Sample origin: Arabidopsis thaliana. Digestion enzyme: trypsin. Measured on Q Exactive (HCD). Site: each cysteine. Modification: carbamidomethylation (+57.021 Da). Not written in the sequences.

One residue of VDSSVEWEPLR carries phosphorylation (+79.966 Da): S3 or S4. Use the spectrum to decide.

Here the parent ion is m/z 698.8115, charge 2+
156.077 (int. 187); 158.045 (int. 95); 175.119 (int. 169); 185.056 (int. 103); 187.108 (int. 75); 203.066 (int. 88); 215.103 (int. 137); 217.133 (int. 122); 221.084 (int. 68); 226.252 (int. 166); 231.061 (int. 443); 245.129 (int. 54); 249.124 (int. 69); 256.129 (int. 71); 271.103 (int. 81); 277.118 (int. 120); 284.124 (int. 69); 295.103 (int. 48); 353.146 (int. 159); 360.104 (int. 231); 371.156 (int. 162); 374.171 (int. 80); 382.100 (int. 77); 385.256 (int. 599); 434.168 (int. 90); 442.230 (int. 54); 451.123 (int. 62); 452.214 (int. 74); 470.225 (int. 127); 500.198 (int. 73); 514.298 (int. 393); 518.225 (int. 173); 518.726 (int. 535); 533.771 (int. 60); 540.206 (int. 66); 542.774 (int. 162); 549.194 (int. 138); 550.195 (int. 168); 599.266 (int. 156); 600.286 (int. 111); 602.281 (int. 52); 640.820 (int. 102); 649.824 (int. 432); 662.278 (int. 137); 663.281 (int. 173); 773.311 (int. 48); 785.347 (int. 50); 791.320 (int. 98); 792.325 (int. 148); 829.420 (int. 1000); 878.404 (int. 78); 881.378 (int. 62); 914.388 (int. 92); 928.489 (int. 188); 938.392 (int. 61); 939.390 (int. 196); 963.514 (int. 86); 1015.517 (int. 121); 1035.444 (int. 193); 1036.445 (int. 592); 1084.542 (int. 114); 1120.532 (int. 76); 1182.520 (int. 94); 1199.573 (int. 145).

The modification is on S3: VDS(ph)SVEWEPLR. Fits S3, not S4: b3 at 382.100 and y8 at 1015.517.

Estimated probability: 0.99
Assignments:
829.420  y6
385.256  y3
649.824  parent-H3PO4²⁺
514.298  y4
928.489  y7
175.119  y1
550.195  b5-H2O
371.156  b4-H3PO4
542.774  y9-H3PO4²⁺
599.266  b6-H3PO4
1199.573  y10-H3PO4
215.103  b2
470.225  b5-H3PO4
1015.517  y8
1084.542  y9-H3PO4
600.286  y10-H3PO4²⁺
1182.520  y9
914.388  b8-H3PO4
382.100  b3
187.108  a2
284.124  b3-H3PO4
451.123  b4-H2O
785.347  b7-H3PO4